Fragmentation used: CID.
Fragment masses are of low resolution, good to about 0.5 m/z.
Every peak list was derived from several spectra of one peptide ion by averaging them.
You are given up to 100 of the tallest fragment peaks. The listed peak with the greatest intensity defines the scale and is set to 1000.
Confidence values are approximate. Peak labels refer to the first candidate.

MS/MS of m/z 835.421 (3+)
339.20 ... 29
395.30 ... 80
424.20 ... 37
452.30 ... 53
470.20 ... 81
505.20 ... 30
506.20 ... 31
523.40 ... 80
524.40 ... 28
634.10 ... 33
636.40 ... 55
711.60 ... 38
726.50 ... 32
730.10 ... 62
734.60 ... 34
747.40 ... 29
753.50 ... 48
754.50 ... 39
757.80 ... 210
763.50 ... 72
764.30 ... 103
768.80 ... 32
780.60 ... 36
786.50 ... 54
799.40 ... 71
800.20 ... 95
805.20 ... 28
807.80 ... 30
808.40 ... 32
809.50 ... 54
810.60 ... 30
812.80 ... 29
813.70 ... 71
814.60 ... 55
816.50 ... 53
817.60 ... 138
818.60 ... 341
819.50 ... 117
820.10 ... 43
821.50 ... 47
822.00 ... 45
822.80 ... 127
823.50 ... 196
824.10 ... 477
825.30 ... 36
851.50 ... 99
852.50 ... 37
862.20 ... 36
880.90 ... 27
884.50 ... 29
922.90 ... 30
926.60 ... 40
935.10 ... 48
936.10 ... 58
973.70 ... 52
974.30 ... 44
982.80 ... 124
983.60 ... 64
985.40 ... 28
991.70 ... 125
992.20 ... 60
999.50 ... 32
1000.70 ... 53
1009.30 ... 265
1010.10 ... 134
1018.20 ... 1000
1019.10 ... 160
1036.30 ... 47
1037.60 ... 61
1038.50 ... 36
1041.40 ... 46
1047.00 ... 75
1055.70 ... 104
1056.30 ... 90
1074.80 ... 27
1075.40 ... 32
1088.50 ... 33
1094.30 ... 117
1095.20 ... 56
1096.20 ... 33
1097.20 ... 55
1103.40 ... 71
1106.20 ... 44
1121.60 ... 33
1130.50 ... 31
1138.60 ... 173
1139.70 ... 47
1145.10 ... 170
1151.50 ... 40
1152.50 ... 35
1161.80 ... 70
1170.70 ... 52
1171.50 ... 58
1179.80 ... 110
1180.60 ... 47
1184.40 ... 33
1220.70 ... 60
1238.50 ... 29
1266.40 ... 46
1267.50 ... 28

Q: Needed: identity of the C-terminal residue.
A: Lysine [K].

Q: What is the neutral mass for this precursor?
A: 2503.241 Da, where the mass equals 3 times (m/z − 1.00728).

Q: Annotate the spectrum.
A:
395.30: y(3)
523.40: y(4)
636.40: y(5)
764.30: y(6)
851.50: y(7)
1037.60: y(8)
1018.20: y(17)^2+
1138.60: y(20)^2+
470.20: b(5)
991.70: b(18)^2+
1055.70: b(19)^2+
1179.80: b(21)^2+
1009.30: y(17)-18^2+
1094.30: y(19)-18^2+
818.60: b(15)-18^2+
982.80: b(18)-18^2+
524.40: y(4) isotope
852.50: y(7) isotope
1038.50: y(8) isotope

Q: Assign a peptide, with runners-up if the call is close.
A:
* EVAGIPLM(+15.99)DPTVNNWSQIQTFK | 99%